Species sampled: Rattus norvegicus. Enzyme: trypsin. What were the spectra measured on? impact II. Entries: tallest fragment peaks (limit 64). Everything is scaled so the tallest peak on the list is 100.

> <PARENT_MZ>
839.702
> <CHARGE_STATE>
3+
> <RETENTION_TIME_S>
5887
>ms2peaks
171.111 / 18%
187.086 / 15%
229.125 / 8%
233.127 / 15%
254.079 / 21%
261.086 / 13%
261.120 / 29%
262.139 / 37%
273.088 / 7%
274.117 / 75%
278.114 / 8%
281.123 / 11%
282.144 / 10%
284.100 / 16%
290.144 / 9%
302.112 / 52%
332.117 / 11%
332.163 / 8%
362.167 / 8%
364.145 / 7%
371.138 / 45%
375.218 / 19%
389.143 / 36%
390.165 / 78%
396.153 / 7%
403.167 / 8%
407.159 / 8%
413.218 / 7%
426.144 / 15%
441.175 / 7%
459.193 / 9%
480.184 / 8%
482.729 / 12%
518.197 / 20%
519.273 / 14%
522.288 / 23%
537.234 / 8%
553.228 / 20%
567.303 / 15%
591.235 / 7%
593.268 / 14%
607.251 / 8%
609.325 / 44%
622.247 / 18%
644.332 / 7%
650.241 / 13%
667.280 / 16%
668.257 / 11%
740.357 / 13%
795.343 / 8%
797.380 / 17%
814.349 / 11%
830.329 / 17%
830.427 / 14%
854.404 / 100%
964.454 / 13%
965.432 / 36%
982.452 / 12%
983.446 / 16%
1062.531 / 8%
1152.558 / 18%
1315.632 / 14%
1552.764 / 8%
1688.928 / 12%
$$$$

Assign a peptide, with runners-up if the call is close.
DWSFPYEYNYGLQGGMSFLDK
Estimated probability: 99%

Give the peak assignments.
internal GL (171.111), internal PY-28 (233.127), internal PY (261.120), y2 (262.139), a2 (274.117), b2-18 (284.100), b2 (302.112), y6-17(2+) (362.167), b3-18 (371.138), y3 (375.218), b3 (389.143), internal PYE (390.165), internal YNY (441.175), y9-18(2+) (482.729), b4-18 (518.197), y4 (522.288), internal FPYE (537.234), internal PYEY (553.228), y5 (609.325), y6 (740.357), y7 (797.380), internal PYEYNY (830.329), y8 (854.404), y9-18 (964.454), y9-17 (965.432), y9 (982.452), y11 (1152.558), y12 (1315.632)

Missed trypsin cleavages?
No, none.

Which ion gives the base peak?
The signal at m/z 854.404 corresponds to y8, namely the last 8 residues (GGMSFLDK), charge 1+.

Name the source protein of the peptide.
Atlastin-3 (Atl3, Q0ZHH6), residues 214 to 234; the same sequence is also encoded elsewhere (other genes: 1).

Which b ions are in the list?
b2 and b3.